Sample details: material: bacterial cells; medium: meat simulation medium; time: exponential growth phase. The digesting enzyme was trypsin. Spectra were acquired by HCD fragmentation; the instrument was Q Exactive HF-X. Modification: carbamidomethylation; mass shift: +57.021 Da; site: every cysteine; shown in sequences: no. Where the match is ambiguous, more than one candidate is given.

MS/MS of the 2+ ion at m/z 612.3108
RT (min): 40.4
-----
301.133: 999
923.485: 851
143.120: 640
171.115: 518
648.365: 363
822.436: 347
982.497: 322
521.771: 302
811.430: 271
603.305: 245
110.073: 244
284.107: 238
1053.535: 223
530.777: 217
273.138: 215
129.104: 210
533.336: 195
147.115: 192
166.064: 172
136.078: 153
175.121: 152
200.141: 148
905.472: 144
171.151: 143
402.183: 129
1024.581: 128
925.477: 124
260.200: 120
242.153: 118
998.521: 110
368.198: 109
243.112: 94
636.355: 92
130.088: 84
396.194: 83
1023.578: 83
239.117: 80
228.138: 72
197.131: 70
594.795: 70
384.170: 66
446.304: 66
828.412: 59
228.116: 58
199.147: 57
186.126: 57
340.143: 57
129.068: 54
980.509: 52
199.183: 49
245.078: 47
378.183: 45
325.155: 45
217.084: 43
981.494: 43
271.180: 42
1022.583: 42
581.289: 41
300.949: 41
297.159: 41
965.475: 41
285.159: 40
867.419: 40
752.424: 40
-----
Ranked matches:
#1 YHTWNYALR, high, 99%
PTMs: none | Calculated mass: 1222.5883 Da | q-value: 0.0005 | Neutral mass: 1222.607 Da | Stretches of unproven order: N5-L8
Marked peaks:
  110.073 H immonium
  136.078 Y immonium
  175.121 y1
  239.117 int HT
  271.180 y2-NH3
  273.138 a2
  301.133 b2
  384.170 b3-H2O
  402.183 b3
  521.771 y8-H2O 2+
  530.777 y8 2+
  603.305 precursor-H2O 2+
  636.355 y5
  822.436 y6
  905.472 y7-H2O
  923.485 y7